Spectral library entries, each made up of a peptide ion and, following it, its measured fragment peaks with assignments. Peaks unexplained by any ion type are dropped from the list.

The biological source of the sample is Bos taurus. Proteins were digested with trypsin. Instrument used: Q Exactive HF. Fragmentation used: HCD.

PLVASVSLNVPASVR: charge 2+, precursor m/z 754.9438
[175.119:82] <y1>
[183.149:83] <a2>
[211.144:100] <b2>
[310.213:29] <b3>
[440.289:23] <a5>
[468.281:55] <b5>
[529.312:30] <y5>
[742.422:21] <y7>
[855.506:18] <y8>
[942.536:67] <y9>
[1041.606:26] <y10>
[1128.634:51] <y11>
[1199.676:60] <y12>
[1298.739:40] <y13>
Estimated probability: 99%

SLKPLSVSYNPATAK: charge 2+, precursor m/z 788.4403
[129.102:100] <y1-H2O>
[147.113:13] <y1>
[173.128:16] <a2>
[487.289:22] <y5>
[688.377:11] <y13²⁺>
[851.428:14] <y8>
[950.485:11] <y9>
[1037.521:27] <y10>
[1150.618:10] <y11>
[1229.657:9] <y12-H2O>
[1247.663:98] <y12>
Estimated probability: 99%